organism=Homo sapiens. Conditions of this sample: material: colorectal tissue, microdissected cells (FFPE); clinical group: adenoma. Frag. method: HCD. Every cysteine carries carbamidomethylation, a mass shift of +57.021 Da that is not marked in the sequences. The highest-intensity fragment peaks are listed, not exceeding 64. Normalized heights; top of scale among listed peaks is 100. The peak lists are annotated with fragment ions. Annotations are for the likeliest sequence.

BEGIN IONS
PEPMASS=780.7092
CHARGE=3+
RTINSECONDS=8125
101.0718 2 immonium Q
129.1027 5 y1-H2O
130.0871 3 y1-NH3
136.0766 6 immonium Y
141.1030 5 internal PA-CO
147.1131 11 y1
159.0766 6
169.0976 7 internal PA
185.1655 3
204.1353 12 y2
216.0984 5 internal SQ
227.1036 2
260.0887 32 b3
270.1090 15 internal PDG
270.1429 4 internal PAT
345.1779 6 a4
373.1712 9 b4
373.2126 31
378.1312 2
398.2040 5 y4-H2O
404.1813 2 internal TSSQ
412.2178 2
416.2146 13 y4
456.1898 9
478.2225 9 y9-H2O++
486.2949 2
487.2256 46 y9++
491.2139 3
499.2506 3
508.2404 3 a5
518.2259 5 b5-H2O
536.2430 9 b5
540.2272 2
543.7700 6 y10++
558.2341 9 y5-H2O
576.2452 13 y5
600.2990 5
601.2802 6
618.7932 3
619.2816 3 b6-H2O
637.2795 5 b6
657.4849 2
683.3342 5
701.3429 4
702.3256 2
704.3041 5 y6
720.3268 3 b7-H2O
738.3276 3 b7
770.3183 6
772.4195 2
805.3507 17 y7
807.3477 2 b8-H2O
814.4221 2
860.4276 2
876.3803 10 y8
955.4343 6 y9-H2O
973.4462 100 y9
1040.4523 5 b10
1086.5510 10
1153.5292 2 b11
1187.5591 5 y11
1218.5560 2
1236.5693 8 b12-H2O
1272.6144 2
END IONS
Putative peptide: SGDLYTTSSQLTLPATQCPDGK [99%]
Monoisotopic mass: 2339.0951 Da
Precursor mass error: +4.6 ppm
Share of listed intensity explained: 78%
Backbone bonds with an ion: 16 of 21
Neutral mass: 2339.106 Da